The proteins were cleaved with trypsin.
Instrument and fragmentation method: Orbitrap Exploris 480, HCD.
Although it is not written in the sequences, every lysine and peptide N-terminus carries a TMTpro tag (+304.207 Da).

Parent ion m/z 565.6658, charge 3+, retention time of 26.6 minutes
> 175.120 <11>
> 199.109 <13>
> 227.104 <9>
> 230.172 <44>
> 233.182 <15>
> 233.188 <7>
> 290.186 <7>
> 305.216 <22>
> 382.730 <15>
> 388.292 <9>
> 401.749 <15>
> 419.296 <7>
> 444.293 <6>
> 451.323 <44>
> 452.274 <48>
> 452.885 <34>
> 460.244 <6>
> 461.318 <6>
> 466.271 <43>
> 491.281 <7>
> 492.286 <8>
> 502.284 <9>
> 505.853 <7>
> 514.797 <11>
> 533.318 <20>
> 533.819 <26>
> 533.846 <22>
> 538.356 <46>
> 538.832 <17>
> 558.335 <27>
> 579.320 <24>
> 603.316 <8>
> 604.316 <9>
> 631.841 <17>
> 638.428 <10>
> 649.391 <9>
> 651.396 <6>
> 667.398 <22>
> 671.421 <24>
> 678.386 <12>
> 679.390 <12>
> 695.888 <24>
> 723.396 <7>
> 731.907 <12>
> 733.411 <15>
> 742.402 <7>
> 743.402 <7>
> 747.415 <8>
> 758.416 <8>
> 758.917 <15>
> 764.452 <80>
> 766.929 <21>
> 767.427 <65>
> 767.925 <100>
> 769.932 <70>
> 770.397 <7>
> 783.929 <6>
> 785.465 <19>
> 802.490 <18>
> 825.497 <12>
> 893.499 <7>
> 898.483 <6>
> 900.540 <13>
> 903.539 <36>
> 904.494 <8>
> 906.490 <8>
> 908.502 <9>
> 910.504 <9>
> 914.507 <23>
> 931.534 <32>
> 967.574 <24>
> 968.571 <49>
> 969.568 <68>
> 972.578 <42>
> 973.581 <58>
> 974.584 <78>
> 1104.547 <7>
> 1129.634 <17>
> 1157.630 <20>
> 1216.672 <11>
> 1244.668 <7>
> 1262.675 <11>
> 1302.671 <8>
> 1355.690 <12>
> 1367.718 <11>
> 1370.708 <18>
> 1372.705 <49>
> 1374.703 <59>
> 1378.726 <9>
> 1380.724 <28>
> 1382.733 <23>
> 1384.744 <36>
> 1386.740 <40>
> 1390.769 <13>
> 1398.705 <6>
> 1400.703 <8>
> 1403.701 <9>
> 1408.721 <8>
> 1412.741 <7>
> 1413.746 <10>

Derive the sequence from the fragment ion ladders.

The precursor sits at m/z 565.6658 with charge 3+, so the neutral mass is 1693.976 Da.

Reading from the C-terminal end, the y series starts at water plus a proton (19.018):
y1 451.323: +432.305 = K(+304.21)
y2 538.356: +87.033 = S
y3 667.398: +129.042 = E
y4 764.452: +97.054 = P
y5 893.499: +129.047 = E
Subtracting the last y ion from MH+: 801.48 = a gap of unknown composition

Reading the b ions from the N-terminus, with a proton (1.007) as the start:
b1 461.318: +460.311 = R with the terminal +304.21
b? 802.490: +341.172 = a gap of unknown composition
b? 931.534: +129.044 = E
b? 1157.630: +226.096 = a gap consistent with E + P
b? 1244.668: +87.038 = S
Gap from the last b ion to MH+ - H2O: 432.30 = K(+304.21)

Together the steps give R[341.172 Da]EPESK, with each open stretch written as its mass.

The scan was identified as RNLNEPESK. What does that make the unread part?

341.172 = NLN (calculated 341.170)
Its calculated mass is 1693.961 Da, and the precursor gives 1693.976.

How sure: near certain, 99%
Interpreted peaks: 451.323 is y1 +K, 538.356 is y2 +S, 667.398 is y3 +E, 764.452 is y4 +P, 382.730 is y4++, 893.499 is y5 +E, 461.318 is b1 +R, 802.490 is b4 +NLN, 401.749 is b4++, 931.534 is b5 +E, 466.271 is b5++, 514.797 is b6++ +P, 1157.630 is b7 +E, 579.320 is b7++, 1244.668 is b8 +S, 649.391 is y3-H2O, 558.335 is b2-NH3, 671.421 is b3-NH3, 785.465 is b4-NH3, 914.507 is b5-NH3, 903.539 is a5, 1129.634 is a7, 1216.672 is a8, 305.216 is whole tag